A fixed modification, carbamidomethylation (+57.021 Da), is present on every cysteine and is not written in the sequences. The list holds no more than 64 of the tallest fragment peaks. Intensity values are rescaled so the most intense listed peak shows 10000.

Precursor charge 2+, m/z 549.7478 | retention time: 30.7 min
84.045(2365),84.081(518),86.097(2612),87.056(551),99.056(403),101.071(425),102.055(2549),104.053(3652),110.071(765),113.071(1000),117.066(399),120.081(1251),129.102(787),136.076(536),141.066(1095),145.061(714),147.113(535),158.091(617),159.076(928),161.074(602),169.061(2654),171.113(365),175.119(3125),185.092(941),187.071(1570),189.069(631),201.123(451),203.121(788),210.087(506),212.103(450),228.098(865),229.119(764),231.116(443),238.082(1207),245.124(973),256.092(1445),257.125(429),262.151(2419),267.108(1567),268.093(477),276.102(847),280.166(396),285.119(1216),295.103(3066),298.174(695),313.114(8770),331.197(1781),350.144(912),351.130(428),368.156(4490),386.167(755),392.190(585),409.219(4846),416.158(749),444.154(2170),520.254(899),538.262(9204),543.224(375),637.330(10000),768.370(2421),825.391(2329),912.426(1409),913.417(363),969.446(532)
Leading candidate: EGSGMVEFSR 99%
Formula: C45H71N13O17S; Calculated monoisotopic mass: 1097.4812 Da; Matched intensity: 70%; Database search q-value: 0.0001; Organism: Escherichia coli; Measured neutral mass: 1097.481 Da; Stretches of unproven order: none
Ion assignments: y_1 (175.119), y_2 (262.151), y_3 (409.219), y_4 (538.262), y_5 (637.330), y_6 (768.370), y_7 (825.391), y_8 (912.426), y_9 (969.446), b_2 (187.071), y_1-NH3 (158.091), y_2-NH3 (245.124), y_3-NH3 (392.190), y_4-H2O (520.254), b_2-H2O (169.061), b_3-H2O (256.092), b_4-H2O (313.114), b_5-H2O (444.154), b_6-H2O (543.224), a_1 (102.055), a_2 (159.076), internal-GS-CO (117.066), internal-GS (145.061), internal-GM-CO (161.074), internal-GM (189.069), internal-VE-CO (201.123), internal-MV-CO (203.121), internal-VE (229.119), internal-MV (231.116), internal-SGM (276.102), imm. E-H2O (84.045), imm. M (104.053), imm. F (120.081)

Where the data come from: Sampled organism(s): Escherichia coli. Recorded for this sample: run type: fraction series; material: cells; pool: peptides of all growth temperatures (37°C and 42°C); extract: high pH reversed-phase peptide fraction. Enzyme: trypsin. Run on Q Exactive.